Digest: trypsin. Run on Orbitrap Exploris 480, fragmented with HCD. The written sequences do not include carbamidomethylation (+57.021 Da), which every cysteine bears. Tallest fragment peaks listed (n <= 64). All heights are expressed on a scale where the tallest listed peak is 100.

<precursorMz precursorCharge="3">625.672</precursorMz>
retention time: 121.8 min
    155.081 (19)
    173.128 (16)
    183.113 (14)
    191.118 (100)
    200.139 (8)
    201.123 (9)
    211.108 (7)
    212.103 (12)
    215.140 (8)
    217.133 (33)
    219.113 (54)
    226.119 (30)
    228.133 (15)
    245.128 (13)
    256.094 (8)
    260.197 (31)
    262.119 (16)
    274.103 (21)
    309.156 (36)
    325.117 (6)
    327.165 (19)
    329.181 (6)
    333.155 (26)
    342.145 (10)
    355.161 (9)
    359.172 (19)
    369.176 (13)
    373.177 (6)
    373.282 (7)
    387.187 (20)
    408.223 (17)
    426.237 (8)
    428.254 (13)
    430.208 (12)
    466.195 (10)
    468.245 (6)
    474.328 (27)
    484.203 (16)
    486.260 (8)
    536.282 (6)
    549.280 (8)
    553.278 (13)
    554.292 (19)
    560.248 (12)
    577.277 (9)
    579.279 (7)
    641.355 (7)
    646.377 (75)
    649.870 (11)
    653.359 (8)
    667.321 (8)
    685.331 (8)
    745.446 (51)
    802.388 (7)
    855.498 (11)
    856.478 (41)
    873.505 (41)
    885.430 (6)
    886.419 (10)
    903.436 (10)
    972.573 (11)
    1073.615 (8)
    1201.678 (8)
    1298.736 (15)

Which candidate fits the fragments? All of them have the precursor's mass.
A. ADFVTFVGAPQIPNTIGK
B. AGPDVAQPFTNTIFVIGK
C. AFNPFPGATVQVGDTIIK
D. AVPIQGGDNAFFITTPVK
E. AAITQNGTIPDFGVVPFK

C, i.e. AFNPFPGATVQVGDTIIK.

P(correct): 99%
What each peak is: a2 at 191.118 | y6 at 646.377 | b2 at 219.113 | y7 at 745.446 | y8 at 873.505 | y8-NH3 at 856.478 | PF-CO internal at 217.133 | y2 at 260.197 | PGA internal at 226.119 | y4 at 474.328 | b3 at 333.155 | GDT internal at 274.103 | GDTI internal at 387.187 | PG internal at 155.081 | FNP internal at 359.172 | PGAT internal at 327.165 | PGATVQ internal at 554.292 | FN internal at 262.119 | TV-CO internal at 173.128 | VQ internal at 228.133 | y13 at 1298.736 | TV-H2O internal at 183.113 | PF internal at 245.128 | y8-H2O++ at 428.254 | b5-NH3 at 560.248 | NP internal at 212.103 | b4 at 430.208 | y8-H2O at 855.498 | y13++ at 649.870 | y9 at 972.573 | b9 at 903.436 | b5 at 577.277 | TV internal at 201.123 | y12 at 1201.678 | y10 at 1073.615 | a5 at 549.280 | PGATV internal at 426.237 | GDT-H2O internal at 256.094 | VQ-CO internal at 200.139 | TI internal at 215.140 | y3 at 373.282 | y13-NH3++ at 641.355 | b8 at 802.388 | TVQ internal at 329.181 | b9-H2O at 885.430